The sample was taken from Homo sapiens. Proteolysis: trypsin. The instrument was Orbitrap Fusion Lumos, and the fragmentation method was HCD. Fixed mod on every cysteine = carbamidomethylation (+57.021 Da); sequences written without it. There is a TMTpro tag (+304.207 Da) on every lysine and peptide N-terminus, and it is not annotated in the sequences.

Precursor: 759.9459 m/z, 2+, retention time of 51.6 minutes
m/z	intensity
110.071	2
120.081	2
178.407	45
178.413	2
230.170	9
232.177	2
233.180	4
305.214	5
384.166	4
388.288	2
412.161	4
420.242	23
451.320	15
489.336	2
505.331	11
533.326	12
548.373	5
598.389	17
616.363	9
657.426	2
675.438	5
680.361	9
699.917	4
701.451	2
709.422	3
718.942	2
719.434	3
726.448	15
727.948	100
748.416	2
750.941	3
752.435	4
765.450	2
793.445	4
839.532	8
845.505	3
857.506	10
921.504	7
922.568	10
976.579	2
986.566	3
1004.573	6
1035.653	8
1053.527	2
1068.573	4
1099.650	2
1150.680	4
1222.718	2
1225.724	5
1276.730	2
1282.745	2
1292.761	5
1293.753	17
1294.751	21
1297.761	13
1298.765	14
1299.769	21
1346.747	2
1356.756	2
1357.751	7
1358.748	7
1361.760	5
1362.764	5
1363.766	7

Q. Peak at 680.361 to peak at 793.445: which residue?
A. The two peaks differ by 113.084; this matches leucine or isoleucine (L/I), residue mass 113.084.

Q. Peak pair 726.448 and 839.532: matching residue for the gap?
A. The separation is 113.084, consistent with leucine or isoleucine (L/I) at residue mass 113.084.

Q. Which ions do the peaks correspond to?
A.
  451.320 y_1 +K
  598.389 y_2 +F
  726.448 y_3 +Q
  839.532 y_4 +I
  986.566 y_5 +M(ox)
  1099.650 y_6 +I
  420.242 b_1 +D
  533.326 b_2 +I
  680.361 b_3 +M(ox)
  793.445 b_4 +I
  921.504 b_5 +Q
  1068.573 b_6 +F
  709.422 y_3-NH3
  922.568 y_5-CH4SO
  1035.653 y_6-CH4SO
  616.363 b_3-CH4SO
  857.506 b_5-CH4SO
  1004.573 b_6-CH4SO
  505.331 a_2
  765.450 a_4
  727.948 parent-CH4SO^2+
  750.941 parent-H2O^2+
  120.081 imm F
  305.214 whole tag

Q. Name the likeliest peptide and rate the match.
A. DIM(ox)IQFK, very high